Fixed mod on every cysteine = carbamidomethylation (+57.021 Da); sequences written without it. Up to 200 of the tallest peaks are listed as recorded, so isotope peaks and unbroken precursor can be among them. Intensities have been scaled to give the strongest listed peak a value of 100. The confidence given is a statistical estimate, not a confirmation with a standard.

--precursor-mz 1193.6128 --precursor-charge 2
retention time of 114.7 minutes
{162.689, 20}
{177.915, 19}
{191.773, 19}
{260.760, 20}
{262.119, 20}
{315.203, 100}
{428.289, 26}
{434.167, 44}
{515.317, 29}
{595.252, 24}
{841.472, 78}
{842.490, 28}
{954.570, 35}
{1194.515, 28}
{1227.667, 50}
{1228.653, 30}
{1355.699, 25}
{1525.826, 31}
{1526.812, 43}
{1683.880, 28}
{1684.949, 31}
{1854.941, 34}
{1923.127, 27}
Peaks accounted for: b2 = 262.119, y3 = 315.203, y4 = 428.289, b4 = 434.167, y5 = 515.317, y9 = 841.472, y10 = 954.570, y13 = 1227.667, y14 = 1355.699, y16 = 1525.826, y18 = 1683.880
Match: NFGDVGLSAGLQASDLPASASLPAK
P(correct): 90%
Modifications: none
Molecular formula: C104H168N28O36
Monoisotopic mass: 2385.2176 Da
Mass error: -2.7 ppm
Explained intensity: 59%
Bond coverage: 11 of 24
Protein: Amino acid transporter heavy chain SLC3A2 (SLC3A2, P08195)
Measured neutral mass: 2385.211 Da
Cleavage: one end was not made by the enzyme
Stretches of unproven order: N1-F2, G3-D4, V5-L7, S8-A9, G10-L11, A13-D15, P17-A20, P23-K25

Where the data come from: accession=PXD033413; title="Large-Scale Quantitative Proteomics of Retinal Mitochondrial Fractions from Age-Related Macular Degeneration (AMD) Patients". Sampled organism(s): Homo sapiens. The proteins were cleaved with trypsin. Instrument used: Orbitrap Fusion Lumos.